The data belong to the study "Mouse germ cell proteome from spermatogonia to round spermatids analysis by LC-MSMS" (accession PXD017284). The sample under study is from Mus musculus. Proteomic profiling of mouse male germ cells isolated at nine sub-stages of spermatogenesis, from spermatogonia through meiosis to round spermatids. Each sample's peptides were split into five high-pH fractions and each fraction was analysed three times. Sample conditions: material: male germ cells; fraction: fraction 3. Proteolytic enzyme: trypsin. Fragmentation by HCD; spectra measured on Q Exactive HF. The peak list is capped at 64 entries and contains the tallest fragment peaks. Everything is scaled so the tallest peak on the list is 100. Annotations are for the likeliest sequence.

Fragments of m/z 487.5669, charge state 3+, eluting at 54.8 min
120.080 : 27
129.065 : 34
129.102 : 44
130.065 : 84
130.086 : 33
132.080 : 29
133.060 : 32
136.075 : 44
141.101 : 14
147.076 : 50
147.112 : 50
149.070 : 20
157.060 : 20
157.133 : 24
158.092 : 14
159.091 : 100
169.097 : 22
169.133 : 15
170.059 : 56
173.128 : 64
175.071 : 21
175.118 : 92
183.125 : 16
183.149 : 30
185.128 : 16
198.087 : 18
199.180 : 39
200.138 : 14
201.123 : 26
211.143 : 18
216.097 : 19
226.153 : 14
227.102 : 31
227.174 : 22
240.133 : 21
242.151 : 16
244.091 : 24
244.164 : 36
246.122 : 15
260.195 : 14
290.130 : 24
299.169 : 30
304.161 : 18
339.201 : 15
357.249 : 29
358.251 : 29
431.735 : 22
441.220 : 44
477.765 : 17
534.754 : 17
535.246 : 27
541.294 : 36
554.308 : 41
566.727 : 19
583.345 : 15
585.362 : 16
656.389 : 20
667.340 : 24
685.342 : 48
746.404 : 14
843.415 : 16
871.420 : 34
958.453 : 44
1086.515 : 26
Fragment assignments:
y1 +R 175.118
y2 +E 304.161
y3 +H 441.220
y4 +L 554.308
y5 +M 685.342
y6 +W 871.420
y7 +S 958.453
y8 +Q 1086.515
b2 +SS 175.071
y1-NH3 158.092
y8-H2O²⁺ 534.754
y8-NH3²⁺ 535.246
b2-H2O 157.060
b3-H2O 244.091
a2 147.076
W immonium 159.091
Best candidate: SSSIQSWMLHER (high)
Modified residues: none | Share of listed intensity explained: 33% | Bonds covered: 9 of 11 | Observed mass: 1459.679 Da | Residues the ladder does not order: S3-I4